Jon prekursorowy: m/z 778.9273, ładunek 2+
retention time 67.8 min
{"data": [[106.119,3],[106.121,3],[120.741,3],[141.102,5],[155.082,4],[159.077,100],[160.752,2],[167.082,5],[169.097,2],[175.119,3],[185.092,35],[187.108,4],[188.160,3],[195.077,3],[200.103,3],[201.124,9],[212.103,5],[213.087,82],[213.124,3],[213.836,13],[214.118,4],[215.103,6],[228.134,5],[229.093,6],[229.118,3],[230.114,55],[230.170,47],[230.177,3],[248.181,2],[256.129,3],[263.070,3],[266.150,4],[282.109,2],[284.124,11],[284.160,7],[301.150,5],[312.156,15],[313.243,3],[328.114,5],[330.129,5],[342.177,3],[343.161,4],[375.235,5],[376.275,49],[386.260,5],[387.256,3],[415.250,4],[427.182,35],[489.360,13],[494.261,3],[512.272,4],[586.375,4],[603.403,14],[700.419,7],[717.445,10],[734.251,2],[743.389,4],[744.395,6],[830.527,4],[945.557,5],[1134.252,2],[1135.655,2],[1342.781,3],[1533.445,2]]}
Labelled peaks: 376.275 (y(1) +K[TMT6plex]), 489.360 (y(2) +I), 603.403 (y(3) +N), 717.445 (y(4) +N), 830.527 (y(5) +I), 945.557 (y(6) +D), 159.077 (b(2) +TG), 230.114 (b(3) +A), 301.150 (b(4) +A), 586.375 (y(3)-NH3), 700.419 (y(4)-NH3), 212.103 (b(3)-H2O), 141.102 (internal-AP-CO), 169.097 (internal-AP), 185.092 (internal-PD-CO), 187.108 (internal-DV-CO), 200.103 (internal-GAA), 201.124 (internal-DI-CO), 213.087 (internal-PD), 215.103 (internal-DV), 228.134 (internal-IN), 229.093 (internal-NN), 229.118 (internal-DI), 284.124 (internal-APD), 312.156 (internal-PDV), 330.129 (internal-DVD), 342.177 (internal-INN), 343.161 (internal-DIN), 427.182 (internal-PDVD), 230.170 (intact tag)
Candidate: TGAAPDVDINNIK[TMT6plex]
Chance of being right: 99%
PTMs: a TMT 6/10/11-plex tag on K13
Calculated monoisotopic mass: 1555.8409 Da
Matched intensity: 81%
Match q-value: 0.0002
From protein: transketolase (Tkt, Q9VHN7)
Protein's organism: Drosophila melanogaster
Precursor neutral mass: 1555.840 Da

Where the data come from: Species sampled: Drosophila melanogaster. The sample: material: whole embryos; time: 3-5 h after egg laying (post-MZT); extract: iPOND streptavidin pull-down of EdU-labelled nascent chromatin; multiplexed conditions: EdU pulse and thymidine chase replicates. Enzymatic digestion was performed using trypsin. Fragment ions were generated by HCD.